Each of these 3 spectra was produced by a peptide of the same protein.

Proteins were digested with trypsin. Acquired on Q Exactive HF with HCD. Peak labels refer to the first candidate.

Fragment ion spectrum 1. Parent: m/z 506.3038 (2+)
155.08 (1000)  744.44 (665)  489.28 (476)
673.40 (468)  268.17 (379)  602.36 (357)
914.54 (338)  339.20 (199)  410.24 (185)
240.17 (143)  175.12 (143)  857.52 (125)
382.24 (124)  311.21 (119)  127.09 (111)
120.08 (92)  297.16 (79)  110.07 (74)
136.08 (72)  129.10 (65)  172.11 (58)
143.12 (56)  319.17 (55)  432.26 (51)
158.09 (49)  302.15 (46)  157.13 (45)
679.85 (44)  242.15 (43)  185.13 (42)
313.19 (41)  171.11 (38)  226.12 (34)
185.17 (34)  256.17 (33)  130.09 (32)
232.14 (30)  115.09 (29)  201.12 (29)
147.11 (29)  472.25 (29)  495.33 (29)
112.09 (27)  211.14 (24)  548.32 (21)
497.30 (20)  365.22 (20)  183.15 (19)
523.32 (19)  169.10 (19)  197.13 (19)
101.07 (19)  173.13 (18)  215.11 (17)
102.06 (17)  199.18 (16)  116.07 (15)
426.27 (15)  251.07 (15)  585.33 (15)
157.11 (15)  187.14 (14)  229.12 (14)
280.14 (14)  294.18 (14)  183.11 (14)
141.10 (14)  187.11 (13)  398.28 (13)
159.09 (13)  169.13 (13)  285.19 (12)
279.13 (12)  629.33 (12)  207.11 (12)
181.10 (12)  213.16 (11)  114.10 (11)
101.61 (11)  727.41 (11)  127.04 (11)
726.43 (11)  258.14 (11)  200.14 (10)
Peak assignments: y(1) +R at 175.12, y(2) +G at 232.14, y(3) +S at 319.17, y(4) +L at 432.26, y(5) +G at 489.28, y(6) +I at 602.36, y(7) +A at 673.40, y(8) +A at 744.44, y(9) +I at 857.52, y(10) +G at 914.54, b(2) +PG at 155.08, b(3) +I at 268.17, b(4) +A at 339.20, b(5) +A at 410.24, b(6) +I at 523.32, y(1)-H2O at 157.11, y(1)-NH3 at 158.09, y(2)-NH3 at 215.11, y(3)-NH3 at 302.15, y(5)-NH3 at 472.25, y(6)-NH3 at 585.33, y(8)-H2O at 726.43, y(8)-NH3 at 727.41, a(2) at 127.09, a(3) at 240.17, a(4) at 311.21, a(5) at 382.24, a(6) at 495.33, prec-H2O(2+) at 497.30, internal GI-CO at 143.12, internal IA-CO at 157.13, internal GI at 171.11, internal LS-CO at 173.13, internal LS-H2O at 183.11, internal IA at 185.13, internal LS at 201.12, internal GIA at 242.15, internal IAA at 256.17, internal GLS at 258.14, internal GIAA at 313.19, imm(R-NH3) at 112.09
Best hit: PGIAAIGLSGR (very strong, 99%)

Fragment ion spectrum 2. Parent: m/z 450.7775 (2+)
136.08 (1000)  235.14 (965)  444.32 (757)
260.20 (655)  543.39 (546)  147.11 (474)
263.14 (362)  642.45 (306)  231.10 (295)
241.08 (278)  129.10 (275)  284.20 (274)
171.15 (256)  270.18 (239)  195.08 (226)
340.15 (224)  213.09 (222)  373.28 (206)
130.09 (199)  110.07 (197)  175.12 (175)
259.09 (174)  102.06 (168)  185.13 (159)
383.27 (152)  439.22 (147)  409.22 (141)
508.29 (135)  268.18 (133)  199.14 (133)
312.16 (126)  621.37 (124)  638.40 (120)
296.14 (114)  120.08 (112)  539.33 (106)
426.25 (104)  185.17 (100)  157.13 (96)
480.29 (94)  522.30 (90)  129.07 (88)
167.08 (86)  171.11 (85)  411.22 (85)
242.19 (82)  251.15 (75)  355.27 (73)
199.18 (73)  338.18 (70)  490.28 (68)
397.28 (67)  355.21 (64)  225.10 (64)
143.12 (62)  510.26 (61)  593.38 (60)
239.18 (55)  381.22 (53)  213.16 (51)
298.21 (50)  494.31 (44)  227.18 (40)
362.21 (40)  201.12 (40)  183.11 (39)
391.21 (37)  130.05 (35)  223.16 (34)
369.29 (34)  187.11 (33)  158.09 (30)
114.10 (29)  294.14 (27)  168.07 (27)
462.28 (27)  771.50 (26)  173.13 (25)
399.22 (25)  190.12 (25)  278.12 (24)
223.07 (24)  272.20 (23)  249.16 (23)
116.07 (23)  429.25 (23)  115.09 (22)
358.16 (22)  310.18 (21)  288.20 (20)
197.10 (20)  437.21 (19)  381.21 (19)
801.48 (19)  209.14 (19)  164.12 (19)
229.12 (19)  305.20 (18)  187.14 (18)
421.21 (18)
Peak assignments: y(1) +K at 147.11, y(2) +I at 260.20, y(3) +I at 373.28, y(4) +A at 444.32, y(5) +V at 543.39, y(5)(2+) at 272.20, y(6) +V at 642.45, y(7) +Q[Deamidated] at 771.50, b(2) +EQ[Deamidated] at 259.09, b(3) +V at 358.16, y(1)-H2O at 129.10, y(1)-NH3 at 130.09, y(2)-H2O at 242.19, y(3)-H2O at 355.27, b(2)-H2O at 241.08, b(3)-H2O at 340.15, b(4)-H2O at 439.22, b(5)-H2O at 510.26, a(1) at 102.06, a(2) at 231.10, internal VVA at 270.18, internal VAI at 284.20, internal AII at 298.21, internal VVAI at 383.27, internal VAII at 397.28, internal Q[Deamidated]VVA at 399.22
Best hit: EQ[Deamidated]VVAIIK (very strong, 99%)

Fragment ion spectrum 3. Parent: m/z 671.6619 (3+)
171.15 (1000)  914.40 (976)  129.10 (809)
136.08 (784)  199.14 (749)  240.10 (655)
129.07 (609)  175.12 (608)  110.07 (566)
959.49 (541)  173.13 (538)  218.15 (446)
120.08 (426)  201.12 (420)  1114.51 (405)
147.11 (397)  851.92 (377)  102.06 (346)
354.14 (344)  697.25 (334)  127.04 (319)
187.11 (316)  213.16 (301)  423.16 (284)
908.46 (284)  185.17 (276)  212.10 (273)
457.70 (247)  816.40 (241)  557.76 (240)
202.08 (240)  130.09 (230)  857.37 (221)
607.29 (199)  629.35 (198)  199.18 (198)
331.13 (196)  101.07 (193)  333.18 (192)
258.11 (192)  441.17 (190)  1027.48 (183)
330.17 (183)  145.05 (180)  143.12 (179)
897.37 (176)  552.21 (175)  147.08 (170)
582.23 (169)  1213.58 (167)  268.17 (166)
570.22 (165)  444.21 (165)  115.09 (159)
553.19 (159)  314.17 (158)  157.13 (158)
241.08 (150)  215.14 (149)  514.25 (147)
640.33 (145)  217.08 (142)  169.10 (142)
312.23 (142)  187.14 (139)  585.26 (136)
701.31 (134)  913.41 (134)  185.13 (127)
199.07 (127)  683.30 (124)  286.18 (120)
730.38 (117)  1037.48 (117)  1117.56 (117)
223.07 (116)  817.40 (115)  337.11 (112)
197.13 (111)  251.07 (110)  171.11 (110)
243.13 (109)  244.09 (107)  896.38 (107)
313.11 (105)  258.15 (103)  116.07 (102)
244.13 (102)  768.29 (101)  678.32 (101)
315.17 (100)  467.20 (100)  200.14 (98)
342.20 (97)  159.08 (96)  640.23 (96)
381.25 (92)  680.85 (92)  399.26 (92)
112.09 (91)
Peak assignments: y(1) +K at 147.11, y(2) +A at 218.15, y(3) +N[Deamidated] at 333.18, y(5) +HD at 585.26, y(9) at 857.37, y(10) +G at 914.40, y(10)(2+) at 457.70, y(11) +I at 1027.48, y(11)(2+) at 514.25, y(12) +S at 1114.51, y(12)(2+) at 557.76, y(13)(2+) +V at 607.29, b(2) +EQ at 258.11, b(6) at 701.31, y(1)-H2O at 129.10, y(1)-NH3 at 130.09, y(2)-H2O at 200.14, y(2)-NH3 at 201.12, y(3)-H2O at 315.17, y(10)-H2O at 896.38, y(10)-NH3 at 897.37, b(2)-H2O at 240.10, b(2)-NH3 at 241.08, b(3)-H2O at 354.14, b(4)-H2O at 441.17, b(5)-H2O at 570.22, b(6)-H2O at 683.30, a(1) at 102.06, internal GGS at 202.08, internal SIG at 258.15, internal VVS-H2O at 268.17, internal VVS at 286.18, internal IVV at 312.23, internal NSE-H2O at 313.11, internal SEI at 330.17, internal NSE at 331.13, internal EIV at 342.20, internal IVVS at 399.26, internal NSEI at 444.21, imm(Q) at 101.07, imm(H) at 110.07
Best hit: EQNSEIVVSIGGGSAHDN[Deamidated]AK (very strong, 99%)

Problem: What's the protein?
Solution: Alcohol dehydrogenase 4 (ADH4, P10127, Saccharomyces cerevisiae).

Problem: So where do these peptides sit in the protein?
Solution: PGIAAIGLSGR (41-51), EQNSEIVVSIGGGSAHDNAK (87-106), EQVVAIIK (370-377).

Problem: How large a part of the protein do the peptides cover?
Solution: Together they cover 39 out of 382 residues (10%).